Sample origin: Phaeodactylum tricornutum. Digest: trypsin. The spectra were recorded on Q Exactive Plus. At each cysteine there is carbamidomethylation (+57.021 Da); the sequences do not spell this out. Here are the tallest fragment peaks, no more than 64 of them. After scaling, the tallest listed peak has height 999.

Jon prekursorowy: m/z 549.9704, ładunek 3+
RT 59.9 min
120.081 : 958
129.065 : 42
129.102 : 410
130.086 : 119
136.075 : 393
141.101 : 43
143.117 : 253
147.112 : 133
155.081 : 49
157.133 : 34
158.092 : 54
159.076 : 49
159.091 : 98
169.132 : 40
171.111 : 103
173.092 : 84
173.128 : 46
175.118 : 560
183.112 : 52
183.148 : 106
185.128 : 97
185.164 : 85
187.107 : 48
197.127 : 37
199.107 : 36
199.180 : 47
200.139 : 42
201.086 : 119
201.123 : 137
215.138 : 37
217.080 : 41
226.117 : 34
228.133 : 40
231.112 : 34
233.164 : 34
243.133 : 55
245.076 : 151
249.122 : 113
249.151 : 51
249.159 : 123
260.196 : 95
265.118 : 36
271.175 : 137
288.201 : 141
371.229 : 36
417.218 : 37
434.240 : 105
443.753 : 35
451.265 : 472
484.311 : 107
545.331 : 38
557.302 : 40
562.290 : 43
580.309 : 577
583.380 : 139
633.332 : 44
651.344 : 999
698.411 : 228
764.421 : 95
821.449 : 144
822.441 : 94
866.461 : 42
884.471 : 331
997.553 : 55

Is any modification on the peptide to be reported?
Nope.

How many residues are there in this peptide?
Length: 14 residues.

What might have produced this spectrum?
  KLELVDEGLAEYLR	firm

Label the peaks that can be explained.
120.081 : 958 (unknown)
129.065 : 42 (unknown)
129.102 : 410 (unknown)
130.086 : 119 (unknown)
136.075 : 393 (imm. Y)
141.101 : 43 (unknown)
143.117 : 253 (int GL-CO)
147.112 : 133 (unknown)
155.081 : 49 (unknown)
157.133 : 34 (int LA-CO)
158.092 : 54 (y1-NH3)
159.076 : 49 (unknown)
159.091 : 98 (unknown)
169.132 : 40 (unknown)
171.111 : 103 (int GL)
173.092 : 84 (int AE-CO)
173.128 : 46 (unknown)
175.118 : 560 (y1)
183.112 : 52 (unknown)
183.148 : 106 (unknown)
185.128 : 97 (int LA)
185.164 : 85 (unknown)
187.107 : 48 (unknown)
197.127 : 37 (unknown)
199.107 : 36 (unknown)
199.180 : 47 (unknown)
200.139 : 42 (unknown)
201.086 : 119 (int AE)
201.123 : 137 (unknown)
215.138 : 37 (int LE-CO)
217.080 : 41 (int DE-CO)
226.117 : 34 (unknown)
228.133 : 40 (unknown)
231.112 : 34 (unknown)
233.164 : 34 (unknown)
243.133 : 55 (int LE)
245.076 : 151 (int DE)
249.122 : 113 (unknown)
249.151 : 51 (unknown)
249.159 : 123 (unknown)
260.196 : 95 (unknown)
265.118 : 36 (unknown)
271.175 : 137 (y2-NH3)
288.201 : 141 (y2)
371.229 : 36 (b3)
417.218 : 37 (unknown)
434.240 : 105 (y3-NH3)
443.753 : 35 (unknown)
451.265 : 472 (y3)
484.311 : 107 (b4)
545.331 : 38 (unknown)
557.302 : 40 (unknown)
562.290 : 43 (unknown)
580.309 : 577 (y4)
583.380 : 139 (b5)
633.332 : 44 (y5-H2O)
651.344 : 999 (y5)
698.411 : 228 (b6)
764.421 : 95 (y6)
821.449 : 144 (y7)
822.441 : 94 (unknown)
866.461 : 42 (b8-H2O)
884.471 : 331 (b8)
997.553 : 55 (b9)